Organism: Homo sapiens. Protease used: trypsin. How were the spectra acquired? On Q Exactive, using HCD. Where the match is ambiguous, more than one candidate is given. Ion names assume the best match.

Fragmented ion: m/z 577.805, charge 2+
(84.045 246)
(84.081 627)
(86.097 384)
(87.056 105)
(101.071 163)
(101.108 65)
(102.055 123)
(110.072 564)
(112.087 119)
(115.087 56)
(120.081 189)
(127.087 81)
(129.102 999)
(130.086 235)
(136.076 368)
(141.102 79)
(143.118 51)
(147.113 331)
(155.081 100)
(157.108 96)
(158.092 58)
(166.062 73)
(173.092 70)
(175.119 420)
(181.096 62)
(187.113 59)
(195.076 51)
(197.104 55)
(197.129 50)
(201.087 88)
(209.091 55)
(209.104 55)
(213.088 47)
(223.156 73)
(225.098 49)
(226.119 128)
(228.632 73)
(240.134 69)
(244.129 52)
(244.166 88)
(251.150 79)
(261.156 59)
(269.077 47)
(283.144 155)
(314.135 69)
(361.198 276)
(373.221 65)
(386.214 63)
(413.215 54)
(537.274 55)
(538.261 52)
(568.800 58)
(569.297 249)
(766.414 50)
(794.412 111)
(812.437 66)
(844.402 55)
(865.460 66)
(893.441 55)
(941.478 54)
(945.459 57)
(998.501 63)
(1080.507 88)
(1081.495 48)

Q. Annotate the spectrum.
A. 84.081: immonium K-NH3, 175.119: y1, 361.198: y2, 569.297: precursor-NH3^2, 84.045: immonium E-H2O, 102.055: immonium E, 112.087: immonium R-NH3, 794.412: b7, 157.108: y1-H2O, 101.108: immonium K, 998.501: y8, 568.800: precursor-H2O^2, 158.092: y1-NH3, 537.274: b5, 197.104: b2-NH3, 941.478: y7, 766.414: a7

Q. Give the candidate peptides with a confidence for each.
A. RGPPEKEWR, probability 99%

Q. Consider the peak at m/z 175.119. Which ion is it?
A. Ion y1 is the peak at m/z 175.119: the last residue (R), charge 1+.

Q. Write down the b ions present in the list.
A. b5 and b7.

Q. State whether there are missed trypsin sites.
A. Cleavage was missed after R1 and K6, for a total of 2.

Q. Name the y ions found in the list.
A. y1, y2, y7 and y8.